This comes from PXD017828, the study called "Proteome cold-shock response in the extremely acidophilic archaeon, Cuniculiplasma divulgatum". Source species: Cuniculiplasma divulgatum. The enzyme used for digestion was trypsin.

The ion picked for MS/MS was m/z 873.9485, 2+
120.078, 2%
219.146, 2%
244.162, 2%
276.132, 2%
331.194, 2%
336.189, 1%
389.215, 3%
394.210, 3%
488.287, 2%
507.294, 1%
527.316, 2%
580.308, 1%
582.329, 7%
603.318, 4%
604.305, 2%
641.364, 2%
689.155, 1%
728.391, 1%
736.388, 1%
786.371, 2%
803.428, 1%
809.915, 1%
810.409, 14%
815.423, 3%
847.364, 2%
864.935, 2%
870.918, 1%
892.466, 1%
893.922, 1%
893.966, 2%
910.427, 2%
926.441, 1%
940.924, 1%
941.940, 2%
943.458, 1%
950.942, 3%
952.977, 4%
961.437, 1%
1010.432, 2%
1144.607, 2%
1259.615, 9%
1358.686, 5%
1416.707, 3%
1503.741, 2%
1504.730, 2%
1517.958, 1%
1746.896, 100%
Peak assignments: imm F at 120.078, y2 at 244.162, b3 at 276.132, y3 at 331.194, b4 at 389.215, b5 at 488.287, y5 at 527.316, b6 at 603.318, y6 at 641.364, y7 at 728.391, y14++ at 736.388, b8 at 803.428, y15++ at 809.915, y8 at 815.423, parent-H2O++ at 864.935, y9-H2O at 926.441, y11 at 1144.607, y12 at 1259.615, y13 at 1358.686, b14 at 1416.707, b15 at 1503.741, parent at 1746.896
Candidates:
1. GAFLVDSLESSNPVSPK (prob. 99%)
Elemental formula: C77H123N19O27; Calculated mass: 1745.8836 Da; Explained intensity: 71%; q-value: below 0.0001; Precursor neutral mass: 1745.882 Da; Residues the ladder does not order: G1-A2, S7-L8, P13-V14, P16-K17